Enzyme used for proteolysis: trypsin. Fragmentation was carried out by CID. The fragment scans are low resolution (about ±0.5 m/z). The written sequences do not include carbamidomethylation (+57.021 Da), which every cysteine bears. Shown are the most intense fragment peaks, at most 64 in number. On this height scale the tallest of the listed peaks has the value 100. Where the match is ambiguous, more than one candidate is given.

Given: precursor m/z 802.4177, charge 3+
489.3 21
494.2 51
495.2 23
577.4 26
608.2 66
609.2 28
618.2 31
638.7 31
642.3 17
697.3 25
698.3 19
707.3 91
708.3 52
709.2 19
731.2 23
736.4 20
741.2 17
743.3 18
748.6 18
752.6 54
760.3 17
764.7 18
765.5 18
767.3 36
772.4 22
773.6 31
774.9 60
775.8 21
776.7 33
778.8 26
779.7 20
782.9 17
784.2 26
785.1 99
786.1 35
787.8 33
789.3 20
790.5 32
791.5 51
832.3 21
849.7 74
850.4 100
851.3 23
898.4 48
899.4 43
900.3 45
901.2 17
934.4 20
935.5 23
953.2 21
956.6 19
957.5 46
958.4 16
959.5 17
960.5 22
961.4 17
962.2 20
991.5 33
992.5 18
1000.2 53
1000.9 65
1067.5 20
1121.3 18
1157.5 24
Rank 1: VGDVIESMQVVSGLGNLVNPSYK
Est. probability: 0.90
Elemental formula: C105H173N27O35S
Mass error: +0.2 ppm
Matched intensity: 29%
Cleavages seen: 9 of 22
Measured neutral mass: 2404.231 Da
Residues whose order the peaks leave open: V1-D3, V4-M8, S12-L14, N16-L17, P20-K23
Fragment matches: 494.2 y(4), 608.2 y(5), 707.3 y(6), 934.4 y(8), 991.5 y(9), 787.8 y(15)++, 1067.5 y(20)++, 959.5 b(9), 1157.5 b(11), 736.4 b(15)++, 850.4 b(17)++, 956.6 b(19)++, 495.2 y(4) M+1, 609.2 y(5) M+1, 708.3 y(6) M+1, 992.5 y(9) M+1